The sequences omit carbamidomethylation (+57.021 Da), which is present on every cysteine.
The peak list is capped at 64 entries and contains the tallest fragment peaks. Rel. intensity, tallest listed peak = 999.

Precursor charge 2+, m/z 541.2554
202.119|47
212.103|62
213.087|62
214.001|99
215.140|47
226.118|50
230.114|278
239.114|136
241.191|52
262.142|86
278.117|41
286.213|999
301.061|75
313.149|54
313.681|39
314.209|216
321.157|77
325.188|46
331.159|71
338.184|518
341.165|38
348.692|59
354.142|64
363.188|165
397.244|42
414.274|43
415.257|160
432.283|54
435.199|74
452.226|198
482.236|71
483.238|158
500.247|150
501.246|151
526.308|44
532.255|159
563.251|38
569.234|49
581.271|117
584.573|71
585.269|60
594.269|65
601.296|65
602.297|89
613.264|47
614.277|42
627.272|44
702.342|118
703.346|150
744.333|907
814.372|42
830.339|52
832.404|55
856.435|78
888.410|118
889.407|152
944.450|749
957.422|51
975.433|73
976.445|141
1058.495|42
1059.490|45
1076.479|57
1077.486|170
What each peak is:
744.333 b5
944.450 y6
338.184 b2
452.226 y3
532.255 p-H2O++
483.238 b3-H2O
501.246 b3
581.271 y4
321.157 b2-NH3
435.199 y3-NH3
613.264 b4-NH3
Sequence: HK(lac)YENYR [very likely]
Calculated mass: 1080.4989 Da
Mass error: -2.4 ppm
Matched intensity: 38%
Backbone bonds with an ion: 5 of 6
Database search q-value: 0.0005
Source protein: Zinc finger protein 644 (ZNF644, Q9H582)
Taxon: Homo sapiens
Measured neutral mass: 1080.496 Da
Residues the ladder does not order: Y6-R7

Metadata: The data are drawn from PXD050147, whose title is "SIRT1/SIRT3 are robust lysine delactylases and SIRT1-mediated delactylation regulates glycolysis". Species sampled: Homo sapiens. Sample details: strain: HepG2; material: cells; health: hepatoblastoma; genotype: wild type; extract: lysine lactylation peptide enrichment (pan anti-Kla). The sample was digested using trypsin. Fragment spectra were generated by HCD and measured on Q Exactive HF.